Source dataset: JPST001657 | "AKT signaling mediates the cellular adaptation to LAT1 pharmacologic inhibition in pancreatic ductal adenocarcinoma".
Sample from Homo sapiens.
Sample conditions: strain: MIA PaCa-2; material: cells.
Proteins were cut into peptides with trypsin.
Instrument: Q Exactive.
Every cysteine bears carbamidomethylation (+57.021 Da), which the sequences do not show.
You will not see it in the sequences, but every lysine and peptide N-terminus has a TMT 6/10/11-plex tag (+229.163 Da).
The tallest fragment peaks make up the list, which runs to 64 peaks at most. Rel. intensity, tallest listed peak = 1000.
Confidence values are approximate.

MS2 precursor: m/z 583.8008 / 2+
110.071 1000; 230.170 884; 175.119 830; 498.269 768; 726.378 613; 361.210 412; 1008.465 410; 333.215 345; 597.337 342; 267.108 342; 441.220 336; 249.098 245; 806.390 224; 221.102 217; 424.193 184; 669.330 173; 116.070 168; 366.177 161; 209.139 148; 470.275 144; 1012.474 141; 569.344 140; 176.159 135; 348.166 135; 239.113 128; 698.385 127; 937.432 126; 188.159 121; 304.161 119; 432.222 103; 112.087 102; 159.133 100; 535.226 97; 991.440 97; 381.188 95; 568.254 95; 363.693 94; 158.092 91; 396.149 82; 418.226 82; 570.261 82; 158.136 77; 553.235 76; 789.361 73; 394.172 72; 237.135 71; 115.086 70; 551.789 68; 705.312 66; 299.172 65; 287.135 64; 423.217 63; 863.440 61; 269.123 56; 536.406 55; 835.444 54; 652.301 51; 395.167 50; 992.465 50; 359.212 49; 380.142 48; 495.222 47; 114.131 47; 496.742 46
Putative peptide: MHVEHER (0.99)
Chemical formula: C46[13C]4H80N15[15N]O14S | Mass error: +0.5 ppm | Explained intensity: 77% | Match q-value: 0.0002 | From protein: Scaffold attachment factor B1 (SAFB, Q15424) | Position in protein: 674-680 | Measured neutral mass: 1165.587 Da
Fragment matches: immonium H = 110.071 | immonium R-NH3 = 112.087 | y1-NH3 = 158.092 | y1 = 175.119 | internal HV-CO = 209.139 | intact tag = 230.170 | internal HV = 237.135 | internal EH-CO = 239.113 | internal EH-H2O = 249.098 | internal EH = 267.108 | y2-NH3 = 287.135 | y2 = 304.161 | a1 = 333.215 | internal HVE-H2O = 348.166 | b1 = 361.210 | b4++ = 363.693 | internal HVE = 366.177 | internal EHE = 396.149 | y3-NH3 = 424.193 | b5++ = 432.222 | y3 = 441.220 | a2 = 470.275 | internal VEHE = 495.222 | b6++ = 496.742 | b2 = 498.269 | y4-NH3 = 553.235 | a3 = 569.344 | y4 = 570.261 | b3 = 597.337 | y5-NH3 = 652.301 | y5 = 669.330 | a4 = 698.385 | b4 = 726.378 | y6-NH3 = 789.361 | y6 = 806.390 | a5 = 835.444 | b5 = 863.440